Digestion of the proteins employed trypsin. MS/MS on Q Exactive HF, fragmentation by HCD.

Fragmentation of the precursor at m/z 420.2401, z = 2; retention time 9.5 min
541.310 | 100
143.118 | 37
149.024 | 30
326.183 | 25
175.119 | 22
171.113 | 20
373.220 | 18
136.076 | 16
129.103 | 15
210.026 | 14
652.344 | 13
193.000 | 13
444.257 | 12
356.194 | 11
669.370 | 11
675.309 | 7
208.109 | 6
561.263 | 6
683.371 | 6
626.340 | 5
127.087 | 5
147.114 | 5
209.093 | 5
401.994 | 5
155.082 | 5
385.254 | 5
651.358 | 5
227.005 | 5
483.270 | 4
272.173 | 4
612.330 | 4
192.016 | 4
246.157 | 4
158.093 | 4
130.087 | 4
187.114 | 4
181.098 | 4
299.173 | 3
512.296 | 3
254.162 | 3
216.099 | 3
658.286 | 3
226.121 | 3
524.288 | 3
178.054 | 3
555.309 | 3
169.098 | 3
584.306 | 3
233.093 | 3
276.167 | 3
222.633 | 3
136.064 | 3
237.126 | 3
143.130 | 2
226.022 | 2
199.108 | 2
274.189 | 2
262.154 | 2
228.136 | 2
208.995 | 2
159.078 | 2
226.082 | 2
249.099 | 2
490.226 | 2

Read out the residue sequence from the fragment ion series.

The precursor ion at m/z 420.2401 carries charge 2+, so its neutral mass is 838.466 Da.

In the y series, reading runs from the C-terminus and begins at water plus a proton (19.018):
y1 175.119: +156.101 = R
y2 276.167: +101.048 = T
y3 373.220: +97.053 = P
y4 444.257: +71.037 = A
y5 541.310: +97.053 = P
y6 669.370: +128.060 = Q
How far from the last y ion to MH+? 170.10 = a gap, perhaps A + V, or G + L/I

Stepping through the b ions from the N-terminus, beginning from a proton (1.007):
b2 171.113: +170.106 = a gap, perhaps A + V, or G + L/I
b3 299.173: +128.060 = Q

Partial sequence: {170.106}QPAPTR.

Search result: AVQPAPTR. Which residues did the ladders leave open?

170.106 Da is AV, whose residues add up to 170.106.
Peptide mass: 838.466 Da (calculated).

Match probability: 99%
Assignments: [(175.119, "y1 +R"), (276.167, "y2 +T"), (373.220, "y3 +P"), (444.257, "y4 +A"), (222.633, "y4(2+)"), (541.310, "y5 +P"), (669.370, "y6 +Q"), (171.113, "b2 +AV"), (299.173, "b3 +Q"), (158.093, "y1-17"), (356.194, "y3-17"), (524.288, "y5-17"), (262.154, "y5-18(2+)"), (651.358, "y6-18"), (652.344, "y6-17"), (326.183, "y6-18(2+)"), (143.118, "a2"), (169.098, "int(PA)"), (181.098, "int(PT-18)"), (199.108, "int(PT)"), (226.121, "int(QP)"), (228.136, "int(VQ)")]